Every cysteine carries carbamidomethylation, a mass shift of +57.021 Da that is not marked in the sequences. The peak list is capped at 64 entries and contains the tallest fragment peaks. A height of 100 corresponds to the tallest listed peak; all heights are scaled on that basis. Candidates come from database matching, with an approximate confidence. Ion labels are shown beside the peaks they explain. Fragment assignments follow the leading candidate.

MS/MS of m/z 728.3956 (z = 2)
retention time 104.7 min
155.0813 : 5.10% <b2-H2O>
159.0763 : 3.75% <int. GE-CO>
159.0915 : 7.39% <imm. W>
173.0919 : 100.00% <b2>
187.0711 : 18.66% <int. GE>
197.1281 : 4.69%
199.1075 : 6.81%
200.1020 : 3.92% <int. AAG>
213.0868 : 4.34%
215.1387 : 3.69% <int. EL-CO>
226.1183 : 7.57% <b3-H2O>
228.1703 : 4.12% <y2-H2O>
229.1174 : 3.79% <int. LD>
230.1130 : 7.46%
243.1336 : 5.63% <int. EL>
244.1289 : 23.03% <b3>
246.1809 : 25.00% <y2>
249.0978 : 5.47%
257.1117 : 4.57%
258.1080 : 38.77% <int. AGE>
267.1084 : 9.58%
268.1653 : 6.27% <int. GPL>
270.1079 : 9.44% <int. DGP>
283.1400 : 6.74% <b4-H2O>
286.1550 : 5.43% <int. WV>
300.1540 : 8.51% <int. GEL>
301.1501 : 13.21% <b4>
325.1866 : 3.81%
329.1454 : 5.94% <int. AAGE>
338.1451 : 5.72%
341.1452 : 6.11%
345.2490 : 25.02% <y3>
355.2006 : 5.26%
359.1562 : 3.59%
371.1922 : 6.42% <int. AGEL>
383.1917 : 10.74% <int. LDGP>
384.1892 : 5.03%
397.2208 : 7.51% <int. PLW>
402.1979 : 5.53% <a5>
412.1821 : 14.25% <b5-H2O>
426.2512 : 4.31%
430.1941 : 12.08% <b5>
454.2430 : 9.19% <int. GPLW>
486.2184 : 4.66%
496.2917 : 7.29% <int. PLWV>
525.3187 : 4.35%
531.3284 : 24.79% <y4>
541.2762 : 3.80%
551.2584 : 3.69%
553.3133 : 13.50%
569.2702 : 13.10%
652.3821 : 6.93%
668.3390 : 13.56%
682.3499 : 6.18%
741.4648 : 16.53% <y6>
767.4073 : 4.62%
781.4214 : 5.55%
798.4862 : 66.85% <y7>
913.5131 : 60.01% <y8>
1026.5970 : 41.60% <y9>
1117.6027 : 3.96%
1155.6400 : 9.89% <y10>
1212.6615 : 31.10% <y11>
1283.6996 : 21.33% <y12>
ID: TAAGELDGPLWVVK
Confidence: firm
Modified residues: none
Elemental formula: C67H106N16O20
Error: -0.2 ppm
Cleavages seen: 10 of 13
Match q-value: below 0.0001
Neutral mass: 1454.777 Da

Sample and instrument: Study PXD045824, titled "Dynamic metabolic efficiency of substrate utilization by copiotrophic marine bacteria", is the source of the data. Species listed for the study: Alteromonas macleodii and Ruegeria pomeroyi DSS-3. The proteins underwent trypsin digestion. Instrument of acquisition: Orbitrap Fusion.